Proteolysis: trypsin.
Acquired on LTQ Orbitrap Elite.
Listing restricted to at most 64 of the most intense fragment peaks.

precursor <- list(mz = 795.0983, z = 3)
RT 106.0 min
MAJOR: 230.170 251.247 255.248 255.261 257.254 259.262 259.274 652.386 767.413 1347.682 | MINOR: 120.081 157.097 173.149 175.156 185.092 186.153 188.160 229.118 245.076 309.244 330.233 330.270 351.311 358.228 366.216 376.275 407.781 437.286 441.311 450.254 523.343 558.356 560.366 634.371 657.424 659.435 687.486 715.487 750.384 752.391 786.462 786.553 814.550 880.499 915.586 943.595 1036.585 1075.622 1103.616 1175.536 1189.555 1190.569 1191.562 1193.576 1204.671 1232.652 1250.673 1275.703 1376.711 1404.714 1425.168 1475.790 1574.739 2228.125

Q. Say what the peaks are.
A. 120.081: imm F, 230.170: intact tag, 330.233: a1, 358.228: b1, 376.275: y1, 407.781: b3²⁺, 523.343: y2, 634.371: y3-H2O, 652.386: y3, 687.486: a2, 715.487: b2, 750.384: y4-NH3, 752.391: b9²⁺, 767.413: y4, 786.553: a3, 814.550: b3, 880.499: y5, 943.595: b4, 1036.585: y7, 1103.616: b5, 1347.682: b7, 1404.714: b8

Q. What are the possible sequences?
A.
* [TMT6plex]-QK[TMT6plex]VEC[Carbamidomethyl]EN[Deamidated]GVLN[Deamidated]EFK[TMT6plex] (99%)

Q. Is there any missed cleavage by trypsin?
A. 1 skipped, after K2.

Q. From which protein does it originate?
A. Uncharacterized protein (MGAL_10B069471, A0A8B6C1E0), residues 107 to 120.

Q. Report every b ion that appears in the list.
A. b1, b2, b3, b4, b5, b7, b8 and b9.

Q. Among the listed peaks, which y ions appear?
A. y1, y2, y3, y4, y5 and y7.